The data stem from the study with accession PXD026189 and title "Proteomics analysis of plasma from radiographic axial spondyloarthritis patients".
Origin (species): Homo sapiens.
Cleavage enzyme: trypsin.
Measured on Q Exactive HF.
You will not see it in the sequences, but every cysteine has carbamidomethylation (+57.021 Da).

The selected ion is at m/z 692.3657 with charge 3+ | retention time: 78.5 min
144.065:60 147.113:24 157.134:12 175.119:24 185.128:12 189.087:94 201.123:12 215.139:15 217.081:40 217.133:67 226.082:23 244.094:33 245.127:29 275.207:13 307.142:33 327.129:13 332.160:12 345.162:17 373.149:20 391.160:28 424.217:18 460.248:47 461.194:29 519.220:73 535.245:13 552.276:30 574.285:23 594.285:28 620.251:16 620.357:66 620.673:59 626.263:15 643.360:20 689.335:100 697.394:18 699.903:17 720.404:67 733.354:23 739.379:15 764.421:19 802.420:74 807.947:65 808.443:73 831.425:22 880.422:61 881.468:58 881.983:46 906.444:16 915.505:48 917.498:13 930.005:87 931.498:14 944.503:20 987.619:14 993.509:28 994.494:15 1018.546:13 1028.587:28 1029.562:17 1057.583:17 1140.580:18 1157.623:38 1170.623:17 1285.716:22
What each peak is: 147.113 y1, 424.217 y3, 552.276 y4, 689.335 y5, 802.420 y6, 915.505 y7, 1028.587 y8, 1157.623 y9, 1285.716 y10, 643.360 y10++, 699.903 y11++, 764.421 y12++, 807.947 y13++, 881.468 y14++, 930.005 y15++, 217.081 b2, 461.194 b4, 535.245 y4-NH3, 189.087 a2, 332.160 int. PFS, 574.285 int. PFSQ(+0.98)I, 808.443 y13++ isotope
Putative IDs: {"DTPFSQ(+0.98)IKEIIIHQNYK": "98%"}
Molecular formula: C95H147N23O29 | Calculated monoisotopic mass: 2074.0735 Da | Precursor mass error: +0.8 ppm | Matched intensity: 44% | Source protein: Plasma kallikrein (KLKB1, P03952) | Observed mass: 2074.075 Da | Residues the ladder does not order: D1-T2, N15-Y16